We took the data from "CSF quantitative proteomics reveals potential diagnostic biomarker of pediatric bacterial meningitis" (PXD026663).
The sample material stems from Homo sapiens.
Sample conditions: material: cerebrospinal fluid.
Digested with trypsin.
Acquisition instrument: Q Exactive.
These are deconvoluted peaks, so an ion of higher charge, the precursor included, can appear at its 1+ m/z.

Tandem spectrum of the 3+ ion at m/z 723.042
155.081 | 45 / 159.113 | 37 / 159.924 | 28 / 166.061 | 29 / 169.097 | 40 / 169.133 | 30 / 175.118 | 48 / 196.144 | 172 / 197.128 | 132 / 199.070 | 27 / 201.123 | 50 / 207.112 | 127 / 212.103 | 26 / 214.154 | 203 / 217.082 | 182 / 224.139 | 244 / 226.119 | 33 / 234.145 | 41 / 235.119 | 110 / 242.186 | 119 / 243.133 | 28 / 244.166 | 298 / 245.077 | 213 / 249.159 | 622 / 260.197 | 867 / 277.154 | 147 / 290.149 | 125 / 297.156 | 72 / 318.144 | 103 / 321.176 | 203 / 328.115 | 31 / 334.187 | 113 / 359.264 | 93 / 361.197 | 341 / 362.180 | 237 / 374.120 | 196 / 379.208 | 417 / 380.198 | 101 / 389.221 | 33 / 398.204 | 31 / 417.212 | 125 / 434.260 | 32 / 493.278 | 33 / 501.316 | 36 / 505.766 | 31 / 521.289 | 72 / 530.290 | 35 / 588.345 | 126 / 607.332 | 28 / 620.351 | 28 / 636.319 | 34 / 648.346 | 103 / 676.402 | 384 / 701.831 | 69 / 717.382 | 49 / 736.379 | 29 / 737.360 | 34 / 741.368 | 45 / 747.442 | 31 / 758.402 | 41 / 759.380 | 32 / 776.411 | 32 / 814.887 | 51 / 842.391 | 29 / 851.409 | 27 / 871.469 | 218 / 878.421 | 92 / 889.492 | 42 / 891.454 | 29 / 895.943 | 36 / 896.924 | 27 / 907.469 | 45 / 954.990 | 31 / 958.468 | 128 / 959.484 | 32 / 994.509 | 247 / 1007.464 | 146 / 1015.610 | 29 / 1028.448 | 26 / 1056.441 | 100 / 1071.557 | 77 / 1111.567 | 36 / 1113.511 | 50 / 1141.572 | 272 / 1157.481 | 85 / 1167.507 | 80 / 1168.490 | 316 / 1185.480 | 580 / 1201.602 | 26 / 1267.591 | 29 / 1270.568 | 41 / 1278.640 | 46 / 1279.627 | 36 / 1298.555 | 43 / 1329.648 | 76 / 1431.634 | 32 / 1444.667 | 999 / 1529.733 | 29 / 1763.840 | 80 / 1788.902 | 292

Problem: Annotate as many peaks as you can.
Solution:
260.197  y2 +LK
359.264  y3 +V
676.402  y6 +PGY
747.442  y7 +A
907.469  y8 +C(+57.02)
994.509  y9 +S
1141.572  y10 +F
1278.640  y11 +H
1788.902  y17
379.208  b3 +QLH
776.411  b8
889.492  b9 +I
242.186  y2-18
954.990  y18-17^2
224.139  b2-18
361.197  b3-18
362.180  b3-17
758.402  b8-18
759.380  b8-17
380.198  b8-17^2
871.469  b9-18
701.831  b13-18^2
737.360  b14-18^2
814.887  b16-17^2
214.154  a2
226.119  int. PAG
297.156  int. PAGA
318.144  int. PGY
398.204  int. PAGAT
417.212  int. PGYV

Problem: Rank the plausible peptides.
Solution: QLHPAGATIHFSC(+57.02)APGYVLK (99%)

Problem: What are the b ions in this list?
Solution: b3, b8 and b9.

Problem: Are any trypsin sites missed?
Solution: Zero missed sites.